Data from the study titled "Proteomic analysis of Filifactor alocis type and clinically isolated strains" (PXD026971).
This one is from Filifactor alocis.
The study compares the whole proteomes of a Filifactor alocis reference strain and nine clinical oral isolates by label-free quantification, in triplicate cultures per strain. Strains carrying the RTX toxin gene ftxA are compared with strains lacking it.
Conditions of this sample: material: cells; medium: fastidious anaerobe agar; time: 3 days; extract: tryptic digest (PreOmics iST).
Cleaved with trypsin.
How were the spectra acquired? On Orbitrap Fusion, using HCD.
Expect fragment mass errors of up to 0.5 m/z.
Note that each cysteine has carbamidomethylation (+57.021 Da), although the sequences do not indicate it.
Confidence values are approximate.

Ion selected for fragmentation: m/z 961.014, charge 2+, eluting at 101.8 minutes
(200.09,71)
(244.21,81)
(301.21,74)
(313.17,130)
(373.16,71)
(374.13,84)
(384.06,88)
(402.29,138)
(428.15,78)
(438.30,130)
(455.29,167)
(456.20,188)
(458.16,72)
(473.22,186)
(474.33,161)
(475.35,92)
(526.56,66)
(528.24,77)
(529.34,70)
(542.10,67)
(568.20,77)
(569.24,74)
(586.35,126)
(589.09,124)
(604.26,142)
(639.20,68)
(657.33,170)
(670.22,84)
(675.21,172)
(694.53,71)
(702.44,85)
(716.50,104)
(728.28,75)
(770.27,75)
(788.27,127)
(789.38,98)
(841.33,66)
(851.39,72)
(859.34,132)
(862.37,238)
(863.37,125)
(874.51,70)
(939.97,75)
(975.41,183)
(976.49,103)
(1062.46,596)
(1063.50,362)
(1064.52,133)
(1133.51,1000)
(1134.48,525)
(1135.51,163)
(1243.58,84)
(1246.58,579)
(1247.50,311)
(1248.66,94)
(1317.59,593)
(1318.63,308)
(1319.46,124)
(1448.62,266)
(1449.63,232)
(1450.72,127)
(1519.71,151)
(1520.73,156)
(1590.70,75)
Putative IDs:
  TTQAAMALASLCLDTLLK | 99%
Modified residues: only the fixed ones
Molecular formula: C82H145N21O27S2
Calculated mass: 1920.0060 Da
Cleavages seen: 11 of 17
From protein: Glycerol dehydrogenase (HMPREF0389_00676, D6GPQ3)
Taxon: Filifactor alocis
Order not shown by the fragments: T1-Q3, L13-T15, L16-K18
Ion assignments: 1133.51: y10 | 1062.46: y9 | 1317.59: y12 | 1246.58: y11 | 1134.48: y10 M+1 | 1063.50: y9 M+1 | 1247.50: y11 M+1 | 1318.63: y12 M+1 | 1448.62: y13 | 862.37: y7 | 1449.63: y13 M+1 | 456.20: b5-NH3 or y4-H2O | 473.22: b5 | 975.41: y8 | 675.21: b7 | 657.33: b7-H2O | 1519.71: y14 | 604.26: b6 | 402.29: b4 | 859.34: b9 | 313.17: b3-H2O | 788.27: b8 | 863.37: y7 M+1 | 976.49: y8 M+1 | 384.06: b4-H2O | 702.44: y6 | 374.13: a4 | 1590.70: y15 | 770.27: b8-H2O | 373.16: y3 | 841.33: b9-H2O